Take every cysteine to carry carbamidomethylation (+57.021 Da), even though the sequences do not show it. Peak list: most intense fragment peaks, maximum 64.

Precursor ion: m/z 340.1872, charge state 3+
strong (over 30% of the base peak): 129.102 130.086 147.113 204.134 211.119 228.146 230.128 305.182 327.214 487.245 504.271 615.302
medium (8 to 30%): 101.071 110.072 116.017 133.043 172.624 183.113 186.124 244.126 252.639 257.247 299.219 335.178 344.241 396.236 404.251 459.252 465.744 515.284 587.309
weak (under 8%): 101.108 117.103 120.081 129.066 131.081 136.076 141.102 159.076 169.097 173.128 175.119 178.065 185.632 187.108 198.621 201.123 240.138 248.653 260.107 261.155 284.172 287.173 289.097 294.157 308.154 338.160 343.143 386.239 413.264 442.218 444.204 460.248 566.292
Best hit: ARVCQVTGK (99%)
PTMs: only the fixed ones; Theoretical neutral mass: 1017.5389 Da; Intensity explained: 74%; Bond coverage: 7 of 8; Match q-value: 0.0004; Protein: Large ribosomal subunit protein bL28 (rpmB, Q2T0G3); Precursor neutral mass: 1017.540 Da; Order not fixed by the main ion series: A1-R2
Ions assigned: 101.071 (imm. Q), 101.108 (imm. K), 129.102 (y1-18), 130.086 (y1-17), 131.081 (internal-TG-28), 133.043 (imm. C(cam)), 147.113 (y1), 159.076 (internal-TG), 173.128 (internal-VT-28), 183.113 (internal-VT-18), 186.124 (y2-18), 187.108 (y2-17), 201.123 (internal-VT), 204.134 (y2), 211.119 (b2-17), 228.146 (b2), 244.126 (b4^2+), 260.107 (internal-VC), 287.173 (y3-18), 289.097 (internal-CQ), 299.219 (a3), 305.182 (y3), 308.154 (b5^2+), 327.214 (b3), 338.160 (y6-17^2+), 386.239 (y4-18), 404.251 (y4), 459.252 (a4), 465.744 (y8-17^2+), 487.245 (b4), 515.284 (y5-17), 587.309 (a5), 615.302 (b5)

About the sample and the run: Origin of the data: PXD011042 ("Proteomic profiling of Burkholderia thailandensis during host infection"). Organisms in this study: Homo sapiens and Burkholderia thailandensis. Protein digestion was performed with trypsin. Instrument used: Q Exactive.